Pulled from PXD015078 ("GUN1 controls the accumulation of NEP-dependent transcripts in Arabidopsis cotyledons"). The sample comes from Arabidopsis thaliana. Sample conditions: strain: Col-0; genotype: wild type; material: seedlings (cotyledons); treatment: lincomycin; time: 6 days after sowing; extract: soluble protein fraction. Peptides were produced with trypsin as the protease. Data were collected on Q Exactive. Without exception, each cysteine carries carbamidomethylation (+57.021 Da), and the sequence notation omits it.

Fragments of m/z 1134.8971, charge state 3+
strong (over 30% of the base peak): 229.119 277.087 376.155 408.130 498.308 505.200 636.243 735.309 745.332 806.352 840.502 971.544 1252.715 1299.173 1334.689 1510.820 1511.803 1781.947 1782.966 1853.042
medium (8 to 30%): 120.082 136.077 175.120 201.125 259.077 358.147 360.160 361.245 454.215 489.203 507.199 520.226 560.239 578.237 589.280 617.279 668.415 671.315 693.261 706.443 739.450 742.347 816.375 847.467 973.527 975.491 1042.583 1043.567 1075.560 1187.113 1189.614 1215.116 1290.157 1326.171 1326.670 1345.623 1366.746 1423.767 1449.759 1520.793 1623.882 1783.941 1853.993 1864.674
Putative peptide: DIM(+15.99)EMVAPAGPMYQAGTLSGNPLAMTAGIHTLK, 0.90 / DIMEM(+15.99)VAPAGPMYQAGTLSGNPLAMTAGIHTLK, 0.05
The peaks do not settle the modification site.
Modified residues: oxidation on M3
Elemental formula: C147H240N38O46S4
Matched intensity: 75%
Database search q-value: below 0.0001
Stretches of unproven order: D1-I2, P8-A9, G10-Q14, G16-T17, P22-L23, G28-I29, T31-K33
Matched peaks for the first candidate: 136.077 -> Imm-Y, 201.125 -> a2, 229.119 -> b2, 259.077 -> int(M(+15.99)E-H2O), 277.087 -> int(M(+15.99)E), 358.147 -> b3-H2O, 360.160 -> int(EMV), 361.245 -> y3, 376.155 -> b3, 408.130 -> int(M(+15.99)EM), 454.215 -> int(PAGPM), 498.308 -> y4, 505.200 -> b4, 507.199 -> int(M(+15.99)EMV), 520.226 -> int(PMYQ), 617.279 -> int(PAGPMY), 636.243 -> b5, 668.415 -> y6, 671.315 -> b6-CH4SO, 735.309 -> b6, 739.450 -> y7, 742.347 -> b7-CH4SO, 806.352 -> b7, 840.502 -> y8, 971.544 -> y9, 1042.583 -> y10, 1215.116 -> y24++, 1252.715 -> y12, 1290.157 -> y26-H2O++, 1299.173 -> y26++, 1326.171 -> y27-NH3++, 1326.670 -> y27-NH3++ isotope, 1334.689 -> y27++, 1366.746 -> y13, 1423.767 -> y14, 1449.759 -> y29++, 1510.820 -> y15, 1623.882 -> y16, 1781.947 -> y18, 1853.042 -> y19